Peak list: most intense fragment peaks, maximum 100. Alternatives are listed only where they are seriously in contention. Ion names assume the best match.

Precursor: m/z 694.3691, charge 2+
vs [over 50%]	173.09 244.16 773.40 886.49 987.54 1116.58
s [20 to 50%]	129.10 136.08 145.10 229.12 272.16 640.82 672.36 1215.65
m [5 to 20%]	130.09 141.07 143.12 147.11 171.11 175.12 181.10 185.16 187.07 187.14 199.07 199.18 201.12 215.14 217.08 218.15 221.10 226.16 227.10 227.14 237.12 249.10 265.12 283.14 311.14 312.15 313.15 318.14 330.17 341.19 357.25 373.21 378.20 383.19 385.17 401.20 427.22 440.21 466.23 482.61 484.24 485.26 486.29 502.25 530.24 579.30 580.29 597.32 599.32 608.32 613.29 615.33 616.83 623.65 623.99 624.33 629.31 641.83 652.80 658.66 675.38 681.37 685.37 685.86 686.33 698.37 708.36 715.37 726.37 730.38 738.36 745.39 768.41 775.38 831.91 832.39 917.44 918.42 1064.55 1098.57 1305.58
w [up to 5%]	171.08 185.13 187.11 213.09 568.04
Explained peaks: {"147.11": "y1 +K", "244.16": "y2 +P", "357.25": "y3 +L", "486.29": "y4 +E", "672.36": "y6 +GE", "886.49": "y8 +LT", "987.54": "y9 +T", "1116.58": "y10 +E", "1215.65": "y11 +V", "173.09": "b2 +TA", "272.16": "b3 +V", "401.20": "b4 +E", "502.25": "b5 +T", "615.33": "b6 +L", "773.40": "b8 +TG", "129.10": "y1-H2O", "130.09": "y1-NH3", "226.16": "y2-H2O", "227.14": "y2-NH3", "378.20": "y7-H2O 2+", "485.26": "y9-H2O 2+", "1098.57": "y10-H2O", "599.32": "y11-H2O 2+", "383.19": "b4-H2O", "484.24": "b5-H2O", "597.32": "b6-H2O", "698.37": "b7-H2O", "145.10": "a2", "685.37": "prec-H2O 2+", "685.86": "prec-NH3 2+", "143.12": "int AV-CO", "171.11": "int AV", "187.07": "int GE", "187.14": "int TL-CO", "201.12": "int VE-CO", "215.14": "int TL", "229.12": "int VE", "312.15": "int VET-H2O", "330.17": "int VET"}
Plausible peptides:
  TAVETLTGEELPK (confidence 0.99)
Mods: none; Precursor error: -0.4 ppm; Bond coverage: 11 of 12; Observed mass: 1386.724 Da; Order taken from the database: T1-A2

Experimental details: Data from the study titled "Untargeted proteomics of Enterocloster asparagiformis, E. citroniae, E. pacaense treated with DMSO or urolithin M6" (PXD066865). Sample details: material: cell lysate; treatment: vehicle (DMSO); time: 4 h. Proteins were digested with trypsin. Instrument used: Orbitrap Fusion.